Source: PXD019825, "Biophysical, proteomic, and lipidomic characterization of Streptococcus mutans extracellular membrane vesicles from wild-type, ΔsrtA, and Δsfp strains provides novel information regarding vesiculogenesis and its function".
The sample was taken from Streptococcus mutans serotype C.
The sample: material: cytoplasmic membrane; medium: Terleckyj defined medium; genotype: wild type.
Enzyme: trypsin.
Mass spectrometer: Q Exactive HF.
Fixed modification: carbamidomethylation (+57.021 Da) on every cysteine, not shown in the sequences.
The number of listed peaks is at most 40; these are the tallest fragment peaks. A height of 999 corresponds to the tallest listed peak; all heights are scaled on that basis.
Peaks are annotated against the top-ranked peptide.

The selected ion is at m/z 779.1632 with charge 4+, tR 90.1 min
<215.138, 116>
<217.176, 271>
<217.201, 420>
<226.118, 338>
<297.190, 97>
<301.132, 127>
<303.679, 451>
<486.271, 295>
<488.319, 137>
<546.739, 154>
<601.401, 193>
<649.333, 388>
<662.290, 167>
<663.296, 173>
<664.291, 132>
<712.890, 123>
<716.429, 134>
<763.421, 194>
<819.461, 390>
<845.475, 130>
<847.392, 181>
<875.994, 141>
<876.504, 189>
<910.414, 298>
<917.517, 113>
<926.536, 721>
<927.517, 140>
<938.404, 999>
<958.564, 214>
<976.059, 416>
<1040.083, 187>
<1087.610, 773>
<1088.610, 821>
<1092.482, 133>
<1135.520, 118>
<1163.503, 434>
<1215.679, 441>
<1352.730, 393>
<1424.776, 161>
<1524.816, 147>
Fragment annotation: 488.319 y4; 601.401 y5 +I; 716.429 y6 +D; 845.475 y7 +E; 958.564 y8 +I; 1087.610 y9 +E; 1215.679 y10 +K; 1352.730 y11 +H; 1524.816 y13 +TA; 819.461 y14++ +L; 875.994 y15++ +L; 926.536 y16++ +T; 976.059 y17++ +V; 1040.083 y19++ +GA; 1088.610 y20++ +P; 486.271 b4; 649.333 b5 +Y; 938.404 b7 +EC; 1092.482 b9 +PG; 546.739 b9++; 1163.503 b10 +A; 917.517 y16-H2O++; 1135.520 a10; 215.138 int. TL; 226.118 int. PGA
Best match: SREIYECPGAVTLLTAHKEIEDITLVR - high, 99%
Chemical formula: C136H225N37O44S
Calculated mass: 3112.6227 Da
Precursor mass error: +0.3 ppm
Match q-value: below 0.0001
Protein match: Argininosuccinate synthase (argG, Q8CWZ0)
Measured neutral mass: 3112.624 Da
Stretches of unproven order: S1-I4, E6-C7, T15-A16, T24-R27